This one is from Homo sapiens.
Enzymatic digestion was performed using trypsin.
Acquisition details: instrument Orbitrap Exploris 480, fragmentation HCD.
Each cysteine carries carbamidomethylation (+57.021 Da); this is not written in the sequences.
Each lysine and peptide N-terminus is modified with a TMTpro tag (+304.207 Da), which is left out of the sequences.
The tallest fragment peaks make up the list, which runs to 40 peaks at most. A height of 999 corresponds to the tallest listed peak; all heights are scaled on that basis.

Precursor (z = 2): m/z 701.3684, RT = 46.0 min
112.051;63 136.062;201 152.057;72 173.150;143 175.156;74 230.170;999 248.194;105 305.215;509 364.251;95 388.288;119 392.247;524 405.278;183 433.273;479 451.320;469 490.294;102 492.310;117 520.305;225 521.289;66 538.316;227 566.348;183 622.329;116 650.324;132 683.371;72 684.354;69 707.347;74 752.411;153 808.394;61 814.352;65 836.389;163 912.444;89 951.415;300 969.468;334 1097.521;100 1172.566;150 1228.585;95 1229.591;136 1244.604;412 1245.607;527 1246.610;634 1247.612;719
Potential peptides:
1. QGCGEDK (near certain)
Formula: C45[13C]14H98N12[15N]4O20S; Precursor error: +0.5 ppm; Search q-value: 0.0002; Protein match: Integrin alpha-7 (ITGA7, Q13683); Position in protein: 679-685; Taxon: Homo sapiens; Observed mass: 1400.722 Da
Fragment annotation:
m/z 451.32: y1 +K
m/z 566.35: y2 +D
m/z 752.41: y4 +GE
m/z 912.44: y5 +C
m/z 969.47: y6 +G
m/z 433.27: b1 +Q
m/z 490.29: b2 +G
m/z 650.32: b3 +C
m/z 707.35: b4 +G
m/z 836.39: b5 +E
m/z 951.42: b6 +D
m/z 405.28: a1
m/z 622.33: a3
m/z 808.39: a5
m/z 305.22: cleaved tag